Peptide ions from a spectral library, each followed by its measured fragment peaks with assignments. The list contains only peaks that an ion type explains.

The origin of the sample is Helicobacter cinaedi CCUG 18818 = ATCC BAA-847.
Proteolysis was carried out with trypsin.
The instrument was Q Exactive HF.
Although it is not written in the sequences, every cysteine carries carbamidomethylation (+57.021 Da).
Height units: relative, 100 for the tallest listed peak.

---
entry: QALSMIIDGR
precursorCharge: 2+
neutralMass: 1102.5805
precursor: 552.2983
mz_array: [101.071,104.053,158.093,172.108,173.129,175.119,182.092,183.078,183.113,191.085,199.180,200.103,201.124,215.114,219.080,227.176,232.140,295.176,296.160,313.187,314.152,330.142,332.164,347.168,382.207,383.191,445.250,460.252,513.251,543.293,573.336,626.334,704.376,773.399,791.409,854.446,886.476,904.491,975.522]
intensity_array: [4,3,4,25,7,10,39,7,4,6,11,20,5,6,6,3,100,10,13,13,3,4,6,18,6,19,4,33,4,24,53,6,32,4,83,7,3,69,11]
annotation: ["a1","immonium M","y1-NH3","a2","int. LS-CO","y1","b2-H2O","b2-NH3","int. LS-H2O","int. SM-CO","int. II-CO","b2","int. LS","y2-NH3","int. SM","int. II","y2","b3-H2O","b3-NH3","b3","int. LSM-H2O","y3-NH3","int. LSM","y3","b4-H2O","b4-NH3","int. LSMI","y4","b5-H2O","parent-H2O²⁺","y5","b6-H2O","y6","y7-H2O","y7","b8-H2O","y8-H2O","y8","y9"]
Probability: 0.99

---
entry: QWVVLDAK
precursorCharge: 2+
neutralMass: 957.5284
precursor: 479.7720
mz_array: [129.102,130.086,147.113,159.092,200.139,201.123,218.150,287.149,297.134,300.154,315.166,328.188,333.177,396.203,397.186,399.224,427.257,446.262,470.766,495.271,545.330,608.355,644.399,723.383]
intensity_array: [62,22,42,8,14,8,100,20,37,6,9,14,36,29,15,7,5,45,13,27,48,8,40,37]
annotation: ["y1-H2O","y1-NH3","y1","immonium W","y2-H2O","y2-NH3","y2","a2","b2-H2O","int. LDA","y3-H2O","int. VLD","y3","b3-H2O","b3-NH3","int. VLDA","int. VVLD","y4","parent-H2O²⁺","b4-H2O","y5","b5-H2O","y6","b6-H2O"]
Probability: 0.99

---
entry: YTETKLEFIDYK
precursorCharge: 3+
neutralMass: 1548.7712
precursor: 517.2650
mz_array: [102.055,120.081,129.102,130.086,136.076,147.113,203.103,212.139,213.087,229.118,230.149,231.097,237.124,243.134,247.109,265.119,292.165,310.176,376.188,390.202,425.203,472.279,528.293,538.292,578.817,634.328,685.355,693.858,796.386,814.404,927.482,1055.573,1156.616]
intensity_array: [2,7,38,9,100,19,6,3,2,2,7,7,15,3,4,4,5,38,4,2,9,3,2,5,2,2,10,3,3,8,15,4,2]
annotation: ["immonium E","immonium F","y1-H2O","y1-NH3","immonium Y","y1","int. TE-CO","int. TK-H2O","int. TE-H2O","int. ID","int. TK","int. TE","a2","int. LE","b2-H2O","b2","y2-H2O","y2","int. FID","int. LEF","y3","int. ETKL","y8²⁺","y4","y9²⁺","y10-H2O²⁺","y5","y11²⁺","y6-H2O","y6","y7","y8","y9"]
Probability: 0.99

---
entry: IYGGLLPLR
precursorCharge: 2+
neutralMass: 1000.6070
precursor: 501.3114
mz_array: [136.076,143.119,171.113,175.119,183.149,193.098,211.144,221.093,228.133,249.160,271.175,277.155,278.113,341.217,363.202,368.230,385.255,391.197,481.314,498.340,611.423,668.449,708.436,725.467,888.531]
intensity_array: [53,2,1,8,3,1,1,2,5,37,2,5,3,1,3,16,13,2,2,10,4,9,2,100,37]
annotation: ["immonium Y","int. GL-CO","int. GL","y1","int. LP-CO","int. YG-CO","int. LP","int. YG","int. GGL","a2","y2-NH3","b2","int. YGG","int. GGLL","a4","y3-NH3","y3","b4","y4-NH3","y4","y5","y6","y7-NH3","y7","y8"]
Probability: 0.99

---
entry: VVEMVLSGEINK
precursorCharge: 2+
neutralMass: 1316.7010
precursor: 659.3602
mz_array: [102.055,129.103,130.086,147.113,171.149,199.144,261.156,274.102,328.187,360.158,374.241,387.189,459.226,560.308,647.337,760.418,859.491,990.522,1101.550,1119.577]
intensity_array: [15,93,23,34,100,68,27,13,42,26,13,16,20,26,45,50,30,25,12,34]
annotation: ["immonium E","y1-H2O","y1-NH3","y1","a2","b2","y2","int. SGE","b3","int. VEM","y3","int. LSGE","b4","y5","y6","y7","y8","y9","y10-H2O","y10"]
Probability: 0.99